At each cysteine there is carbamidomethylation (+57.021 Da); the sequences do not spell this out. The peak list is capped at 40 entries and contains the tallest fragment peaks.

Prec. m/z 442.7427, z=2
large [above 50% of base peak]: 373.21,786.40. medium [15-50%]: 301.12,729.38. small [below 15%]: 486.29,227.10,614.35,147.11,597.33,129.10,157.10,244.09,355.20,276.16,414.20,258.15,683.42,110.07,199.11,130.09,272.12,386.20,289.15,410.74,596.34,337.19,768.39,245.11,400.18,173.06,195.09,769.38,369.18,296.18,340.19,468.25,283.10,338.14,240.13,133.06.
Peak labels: 110.07 [imm H], 195.09 [b(2)], 337.19 [y(6)-17^2+], 410.74 [precursor-64^2+], 683.42 [y(7)-64]
Likeliest peptide: HGVVGLM(+15.99)R (tentative)
Probable second peptide in the scan: VGDQLPEK, 2+, precursor 443.24. Ions: 147.11 [y(1)], 157.10 [b(2)], 272.12 [b(3)], 276.16 [y(2)], 373.21 [y(3)], 400.18 [b(4)], 486.29 [y(4)], 614.35 [y(5)], 729.38 [y(6)], 786.40 [y(7)]

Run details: The biological material was derived from Mycobacterium tuberculosis H37Rv. Protease used: trypsin. The measurements were made on Orbitrap Eclipse.